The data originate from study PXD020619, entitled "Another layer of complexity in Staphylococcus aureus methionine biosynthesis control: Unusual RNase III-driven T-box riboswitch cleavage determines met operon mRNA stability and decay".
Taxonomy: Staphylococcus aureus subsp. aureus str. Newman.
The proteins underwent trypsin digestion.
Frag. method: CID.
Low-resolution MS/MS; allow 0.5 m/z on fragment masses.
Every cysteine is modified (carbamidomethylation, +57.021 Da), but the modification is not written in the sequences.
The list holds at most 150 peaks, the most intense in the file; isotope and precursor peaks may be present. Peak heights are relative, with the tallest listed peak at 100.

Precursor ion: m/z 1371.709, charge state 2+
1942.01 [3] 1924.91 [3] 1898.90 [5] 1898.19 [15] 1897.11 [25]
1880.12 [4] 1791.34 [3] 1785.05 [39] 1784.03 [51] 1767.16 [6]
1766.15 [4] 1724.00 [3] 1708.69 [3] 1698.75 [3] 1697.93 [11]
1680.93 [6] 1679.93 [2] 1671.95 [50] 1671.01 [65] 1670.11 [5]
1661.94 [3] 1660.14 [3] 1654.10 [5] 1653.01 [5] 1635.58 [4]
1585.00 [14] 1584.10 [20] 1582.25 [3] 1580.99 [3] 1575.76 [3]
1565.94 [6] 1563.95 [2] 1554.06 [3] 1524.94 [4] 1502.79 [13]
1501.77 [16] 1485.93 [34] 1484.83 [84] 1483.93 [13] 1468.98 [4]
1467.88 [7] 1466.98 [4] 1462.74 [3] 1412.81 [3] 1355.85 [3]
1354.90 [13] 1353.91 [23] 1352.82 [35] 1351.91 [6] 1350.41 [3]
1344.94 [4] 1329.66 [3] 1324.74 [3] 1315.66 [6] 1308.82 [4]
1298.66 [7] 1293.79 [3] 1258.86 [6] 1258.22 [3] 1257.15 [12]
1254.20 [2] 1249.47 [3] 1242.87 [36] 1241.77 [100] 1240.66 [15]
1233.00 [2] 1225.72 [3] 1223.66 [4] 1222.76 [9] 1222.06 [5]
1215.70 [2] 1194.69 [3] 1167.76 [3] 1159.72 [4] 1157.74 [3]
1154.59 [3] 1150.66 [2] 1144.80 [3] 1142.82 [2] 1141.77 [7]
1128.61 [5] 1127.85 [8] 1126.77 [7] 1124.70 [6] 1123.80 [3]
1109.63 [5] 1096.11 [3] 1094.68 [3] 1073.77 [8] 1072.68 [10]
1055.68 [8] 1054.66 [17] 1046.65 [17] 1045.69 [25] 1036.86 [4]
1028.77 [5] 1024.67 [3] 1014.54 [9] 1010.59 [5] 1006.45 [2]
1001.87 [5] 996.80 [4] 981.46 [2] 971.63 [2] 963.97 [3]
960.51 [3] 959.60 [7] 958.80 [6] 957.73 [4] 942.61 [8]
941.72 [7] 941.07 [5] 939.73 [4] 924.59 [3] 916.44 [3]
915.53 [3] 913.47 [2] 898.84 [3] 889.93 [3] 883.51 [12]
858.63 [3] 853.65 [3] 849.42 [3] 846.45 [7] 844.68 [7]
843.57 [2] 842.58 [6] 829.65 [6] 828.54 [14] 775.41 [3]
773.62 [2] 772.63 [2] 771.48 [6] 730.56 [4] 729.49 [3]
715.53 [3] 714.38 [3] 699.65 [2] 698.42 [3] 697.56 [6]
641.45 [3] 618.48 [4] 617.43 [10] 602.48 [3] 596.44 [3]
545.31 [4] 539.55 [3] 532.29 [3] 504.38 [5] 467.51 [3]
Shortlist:
1. TEAGGDALMILSVDQPVSNNIIDELK | 90%
Modifications: none
Elemental formula: C117H196N30O43S
Theoretical neutral mass: 2741.3793 Da
Share of listed intensity explained: 66%
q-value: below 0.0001
Protein match: D-3-phosphoglycerate dehydrogenase (serA, A0A0H3KDB7)
Neutral mass: 2741.403 Da
Ions assigned: 1241.77 y(11), 1484.83 y(13), 1671.01 y(15), 1784.03 y(16), 1671.95 y(15) isotope, 1242.87 y(11) isotope, 1352.82 y(12)-NH3, 1485.93 y(13) isotope, 1045.69 y(9), 1897.11 y(17), 1353.91 y(12)-NH3 isotope, 1584.10 y(14), 1046.65 y(9) isotope, 1054.66 b(11)-H2O, 1501.77 b(15), 1898.19 y(17) isotope, 1240.66 b(13)-H2O, 1585.00 y(14) isotope, 828.54 b(9)-H2O, 1483.93 b(15)-H2O, 1502.79 b(15) isotope, 883.51 y(16)-H2O++, 1697.93 b(17), 617.43 y(5), 1072.68 b(11), 1014.54 y(18)++, 1055.68 b(11)-H2O isotope, 1073.77 b(11) isotope, 846.45 b(9), 959.60 b(10), 844.68 y(7), 1258.86 b(13), 829.65 b(9)-H2O isotope, 1565.94 y(14)-H2O, 1680.93 b(17)-NH3, 1654.10 y(15)-H2O isotope, 1653.01 y(15)-H2O, 504.38 y(4), 1880.12 y(17)-NH3, 1159.72 b(12), 730.56 y(6), 618.48 y(5) isotope, 1144.80 y(10), 960.51 b(10) isotope, 602.48 b(7), 1698.75 b(17) isotope, 1679.93 b(17)-H2O